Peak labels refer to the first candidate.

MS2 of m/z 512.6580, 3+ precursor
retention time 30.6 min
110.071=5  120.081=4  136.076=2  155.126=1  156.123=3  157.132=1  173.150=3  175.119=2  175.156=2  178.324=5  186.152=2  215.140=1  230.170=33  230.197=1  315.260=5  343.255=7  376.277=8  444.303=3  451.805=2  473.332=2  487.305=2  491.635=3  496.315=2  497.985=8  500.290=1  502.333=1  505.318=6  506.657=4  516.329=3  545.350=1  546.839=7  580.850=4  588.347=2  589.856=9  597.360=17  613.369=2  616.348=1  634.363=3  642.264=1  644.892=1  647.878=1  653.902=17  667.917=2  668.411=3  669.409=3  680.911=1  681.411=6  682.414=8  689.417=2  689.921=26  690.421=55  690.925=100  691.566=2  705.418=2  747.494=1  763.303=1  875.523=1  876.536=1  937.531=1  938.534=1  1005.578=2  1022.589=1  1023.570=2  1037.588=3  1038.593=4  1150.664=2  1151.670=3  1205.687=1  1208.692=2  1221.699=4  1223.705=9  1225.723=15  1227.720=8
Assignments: 376.28 [y1]; 505.32 [y2]; 634.36 [y3]; 496.32 [y4^2]; 546.84 [y5^2]; 597.36 [y6^2]; 343.26 [b1]; 444.30 [b2]; 545.35 [b3]; 451.81 [b4^2]; 516.33 [b5^2]; 580.85 [b6^2]; 487.31 [y2-H2O]; 616.35 [y3-H2O]; 315.26 [a1]; 506.66 [prec-H2O^3]; 230.17 [tag ion]
Likeliest peptide: (+229.16)-LTTK(+229.16)EEK(+229.16) (0.99)
Modified residues: a TMT 6/10/11-plex tag on the N-terminus, a TMT 6/10/11-plex tag on K4 and a TMT 6/10/11-plex tag on K7 | Monoisotopic mass: 1534.9539 Da | Mass error: -1.1 ppm | Explained intensity: 23% | Backbone bonds with an ion: 6 of 6 | Organism: Homo sapiens | Order taken from the database: none

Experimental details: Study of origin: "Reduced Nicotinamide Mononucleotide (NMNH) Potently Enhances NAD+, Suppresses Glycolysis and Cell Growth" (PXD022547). The sample is from Homo sapiens. The sample: material: cultured cells. The digesting enzyme was trypsin. Spectra were acquired by HCD fragmentation; the instrument was Orbitrap Fusion Lumos.